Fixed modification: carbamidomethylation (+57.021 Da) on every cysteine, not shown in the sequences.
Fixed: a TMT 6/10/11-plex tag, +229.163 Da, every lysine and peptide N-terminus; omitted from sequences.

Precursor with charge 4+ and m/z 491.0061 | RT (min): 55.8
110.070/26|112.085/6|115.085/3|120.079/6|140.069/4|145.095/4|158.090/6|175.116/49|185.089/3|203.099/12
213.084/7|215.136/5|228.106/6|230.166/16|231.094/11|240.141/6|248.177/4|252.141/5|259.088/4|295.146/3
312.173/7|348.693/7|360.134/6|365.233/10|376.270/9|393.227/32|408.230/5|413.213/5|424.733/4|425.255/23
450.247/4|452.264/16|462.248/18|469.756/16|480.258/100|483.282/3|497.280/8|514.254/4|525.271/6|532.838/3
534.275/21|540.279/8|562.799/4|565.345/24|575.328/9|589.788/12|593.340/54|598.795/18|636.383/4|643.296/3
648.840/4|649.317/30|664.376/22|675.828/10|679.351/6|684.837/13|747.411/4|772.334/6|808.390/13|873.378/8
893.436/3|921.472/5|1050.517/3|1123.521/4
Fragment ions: 110.070 -> imm(H); 112.085 -> imm(R-17); 158.090 -> y1-17; 175.116 -> y1; 203.099 -> internal TE-28; 213.084 -> internal TE-18; 230.166 -> whole tag; 231.094 -> internal TE; 259.088 -> internal EE; 295.146 -> y2-17; 312.173 -> y2; 348.693 -> y5^2+; 360.134 -> internal TEE; 365.233 -> a1; 393.227 -> b1; 408.230 -> y3-17; 413.213 -> y6^2+; 425.255 -> y3; 452.264 -> a2; 462.248 -> b2-18; 469.756 -> y7^2+; 480.258 -> b2; 514.254 -> internal IERD; 525.271 -> y8-18^2+; 534.275 -> y8^2+; 540.279 -> y4; 565.345 -> a3; 575.328 -> b3-18; 589.788 -> y9-18^2+; 593.340 -> b3; 598.795 -> y9^2+; 636.383 -> a4; 649.317 -> y10^2+; 664.376 -> b4; 675.828 -> y11-18^2+; 679.351 -> y5-17; 684.837 -> y11^2+; 747.411 -> b5-18; 808.390 -> y6-17; 921.472 -> y7-17; 1050.517 -> y8-17
Sequence: YSLATEEIERDLHR
Est. probability: 0.99
Other possibilities: n/a
PTMs: only the fixed ones
Molecular formula: C82[13C]4H138N23[15N]O28
Mass error: -13.4 ppm
Organism: Mus musculus
Order not fixed by the main ion series: none

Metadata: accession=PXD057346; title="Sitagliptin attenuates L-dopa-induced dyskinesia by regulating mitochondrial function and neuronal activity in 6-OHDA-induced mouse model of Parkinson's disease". This one is from Mus musculus. Experimental condition: run type: fraction series; material: striatum; mixed conditions: vehicle + L-dopa and sitagliptin + L-dopa; fraction: fraction 07. The protease here was trypsin. Spectra were acquired by HCD fragmentation; the instrument was Orbitrap Exploris 240.